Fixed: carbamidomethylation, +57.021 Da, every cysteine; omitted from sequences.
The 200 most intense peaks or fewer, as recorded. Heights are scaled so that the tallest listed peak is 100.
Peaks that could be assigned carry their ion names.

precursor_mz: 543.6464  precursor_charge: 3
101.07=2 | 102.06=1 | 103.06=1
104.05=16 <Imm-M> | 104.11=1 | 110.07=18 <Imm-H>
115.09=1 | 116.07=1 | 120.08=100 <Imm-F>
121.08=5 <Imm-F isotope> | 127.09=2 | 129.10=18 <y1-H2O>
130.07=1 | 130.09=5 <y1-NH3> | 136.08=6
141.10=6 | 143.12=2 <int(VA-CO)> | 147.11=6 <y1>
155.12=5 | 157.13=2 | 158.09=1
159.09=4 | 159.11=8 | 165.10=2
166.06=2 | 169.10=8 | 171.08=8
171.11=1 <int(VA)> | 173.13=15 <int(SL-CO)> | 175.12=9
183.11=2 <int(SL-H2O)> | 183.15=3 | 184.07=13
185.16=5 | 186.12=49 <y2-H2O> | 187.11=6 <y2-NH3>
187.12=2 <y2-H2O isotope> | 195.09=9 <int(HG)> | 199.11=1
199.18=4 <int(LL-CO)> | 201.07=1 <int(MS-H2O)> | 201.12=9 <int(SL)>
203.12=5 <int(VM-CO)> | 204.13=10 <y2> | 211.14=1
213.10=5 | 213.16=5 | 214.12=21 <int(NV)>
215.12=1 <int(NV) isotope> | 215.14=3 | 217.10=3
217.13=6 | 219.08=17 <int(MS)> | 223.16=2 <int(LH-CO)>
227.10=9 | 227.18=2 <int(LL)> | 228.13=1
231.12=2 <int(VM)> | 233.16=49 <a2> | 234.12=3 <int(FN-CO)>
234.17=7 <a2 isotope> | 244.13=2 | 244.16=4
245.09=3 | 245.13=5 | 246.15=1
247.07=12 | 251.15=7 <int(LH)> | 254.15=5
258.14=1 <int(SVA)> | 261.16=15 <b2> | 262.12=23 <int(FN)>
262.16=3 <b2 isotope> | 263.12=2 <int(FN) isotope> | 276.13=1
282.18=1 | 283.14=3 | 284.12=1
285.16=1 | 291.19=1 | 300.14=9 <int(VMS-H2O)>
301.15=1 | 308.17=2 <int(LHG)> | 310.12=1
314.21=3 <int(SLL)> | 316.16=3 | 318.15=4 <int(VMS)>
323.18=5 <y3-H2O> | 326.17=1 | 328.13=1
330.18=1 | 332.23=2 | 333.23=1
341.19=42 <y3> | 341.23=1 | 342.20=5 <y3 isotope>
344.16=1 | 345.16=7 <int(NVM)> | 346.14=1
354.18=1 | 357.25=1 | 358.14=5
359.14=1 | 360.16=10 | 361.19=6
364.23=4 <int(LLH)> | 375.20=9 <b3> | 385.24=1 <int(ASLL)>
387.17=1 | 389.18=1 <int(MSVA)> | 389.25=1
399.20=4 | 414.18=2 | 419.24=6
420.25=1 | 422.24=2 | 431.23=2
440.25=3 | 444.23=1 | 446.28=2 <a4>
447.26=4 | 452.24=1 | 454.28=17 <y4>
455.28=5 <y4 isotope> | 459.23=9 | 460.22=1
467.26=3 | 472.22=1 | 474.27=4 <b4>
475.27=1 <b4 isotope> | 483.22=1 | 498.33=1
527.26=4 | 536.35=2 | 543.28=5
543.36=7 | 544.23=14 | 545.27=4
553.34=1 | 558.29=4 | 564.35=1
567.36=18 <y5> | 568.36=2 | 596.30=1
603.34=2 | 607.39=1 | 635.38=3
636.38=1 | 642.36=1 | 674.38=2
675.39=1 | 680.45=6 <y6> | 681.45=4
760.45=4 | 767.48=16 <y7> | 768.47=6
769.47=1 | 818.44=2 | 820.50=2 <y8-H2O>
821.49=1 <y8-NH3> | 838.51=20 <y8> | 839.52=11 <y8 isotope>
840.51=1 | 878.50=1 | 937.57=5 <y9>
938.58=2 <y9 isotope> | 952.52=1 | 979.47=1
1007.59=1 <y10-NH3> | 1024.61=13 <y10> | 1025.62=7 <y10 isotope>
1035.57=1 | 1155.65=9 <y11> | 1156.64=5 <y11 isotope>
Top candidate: LFNVMSVASLLLHGK (confidence 99%)
PTMs: none | Explained intensity: 67% | Cleavages seen: 13 of 14 | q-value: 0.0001 | Species: Neurospora crassa | Observed mass: 1627.917 Da | Residues the ladder does not order: L1-F2

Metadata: This sample is of Neurospora crassa origin. Sample details: strain: FGSC 2489; genotype: wild type; medium: Vogel's salts, pre-grown on 2% sucrose; treatment: glucomannodextrins; dose: 2 mM; time: 2 minute. Digestion was done with trypsin. The instrument in this experiment was Q Exactive.